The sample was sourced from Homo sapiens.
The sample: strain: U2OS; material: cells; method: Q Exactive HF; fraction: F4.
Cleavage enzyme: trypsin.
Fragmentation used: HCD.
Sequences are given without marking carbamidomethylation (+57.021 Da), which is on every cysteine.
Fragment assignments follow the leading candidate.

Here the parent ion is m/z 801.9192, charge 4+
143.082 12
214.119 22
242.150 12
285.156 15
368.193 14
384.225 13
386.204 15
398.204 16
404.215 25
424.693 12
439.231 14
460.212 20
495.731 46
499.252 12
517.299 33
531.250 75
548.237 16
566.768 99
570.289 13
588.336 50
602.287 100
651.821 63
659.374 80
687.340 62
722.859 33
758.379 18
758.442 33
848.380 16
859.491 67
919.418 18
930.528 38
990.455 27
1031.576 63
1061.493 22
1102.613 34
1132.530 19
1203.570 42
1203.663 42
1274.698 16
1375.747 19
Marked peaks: 404.215 (y3 +QEK); 517.299 (y4 +L); 588.336 (y5 +A); 659.374 (y6 +A); 758.442 (y7 +V); 859.491 (y8 +T); 930.528 (y9 +A); 1031.576 (y10 +T); 1102.613 (y11 +A); 1203.663 (y12 +T); 1274.698 (y13 +A); 1375.747 (y14 +T); 548.237 (b5); 848.380 (b8 +TQA); 919.418 (b9 +A); 990.455 (b10 +A); 1061.493 (b11 +A); 1132.530 (b12 +A); 1203.570 (b13 +A); 386.204 (y3-H2O); 143.082 (internal AA); 214.119 (internal AAA); 242.150 (internal LQ); 285.156 (internal AAAA); 384.225 (internal AALQ)
Suggested sequence: PSTDFTQAAAAAAVAAAAATATATATATVAALQEK [secure]
Modified residues: none; Calculated mass: 3203.6310 Da; Mass error: +5.2 ppm; Cleavages seen: 19 of 34; Source protein: Zinc finger MIZ domain-containing protein 2 (ZMIZ2, Q8NF64); Protein's organism: Homo sapiens; Neutral mass: 3203.648 Da; Stretches of unproven order: P1-F5, T6-A8, V14-A21, Q33-K35